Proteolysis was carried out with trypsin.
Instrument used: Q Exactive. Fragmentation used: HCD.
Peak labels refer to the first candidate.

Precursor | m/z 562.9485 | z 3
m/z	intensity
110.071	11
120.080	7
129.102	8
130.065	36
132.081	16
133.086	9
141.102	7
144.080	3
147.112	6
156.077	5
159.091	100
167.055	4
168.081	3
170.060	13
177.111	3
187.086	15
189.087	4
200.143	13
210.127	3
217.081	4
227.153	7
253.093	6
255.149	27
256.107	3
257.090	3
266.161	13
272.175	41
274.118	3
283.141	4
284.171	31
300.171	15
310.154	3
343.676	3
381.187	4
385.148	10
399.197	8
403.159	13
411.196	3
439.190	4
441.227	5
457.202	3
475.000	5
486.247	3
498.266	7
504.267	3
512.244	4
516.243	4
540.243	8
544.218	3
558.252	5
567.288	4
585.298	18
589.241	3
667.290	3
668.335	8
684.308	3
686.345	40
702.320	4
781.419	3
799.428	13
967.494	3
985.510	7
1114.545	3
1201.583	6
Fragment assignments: 147.112 -> y1 | 284.171 -> y2 | 399.197 -> y3 | 498.266 -> y4 | 585.298 -> y5 | 686.345 -> y6 | 343.676 -> y6²⁺ | 799.428 -> y7 | 985.510 -> y8 | 1114.545 -> y9 | 1201.583 -> y10 | 300.171 -> b2 | 486.247 -> b3 | 702.320 -> b5 | 129.102 -> y1-H2O | 266.161 -> y2-H2O | 381.187 -> y3-H2O | 567.288 -> y5-H2O | 668.335 -> y6-H2O | 781.419 -> y7-H2O | 967.494 -> y8-H2O | 684.308 -> b5-H2O | 272.175 -> a2 | 189.087 -> int(TS) | 217.081 -> int(SE) | 253.093 -> int(DH) | 256.107 -> int(WS-H2O) | 274.118 -> int(WS) | 385.148 -> int(WSE-H2O) | 403.159 -> int(WSE) | 439.190 -> int(SVDH) | 516.243 -> int(LWSE) | 589.241 -> int(WSEW) | 110.071 -> imm. H | 159.091 -> imm. W
Call: WLWSEWLTSVDHK
Estimated probability: 99%
Mods: none; Molecular formula: C81H111N19O21; Calculated mass: 1685.8202 Da; Precursor error: +2.1 ppm; Bond coverage: 11 of 12; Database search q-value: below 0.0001; Neutral mass: 1685.824 Da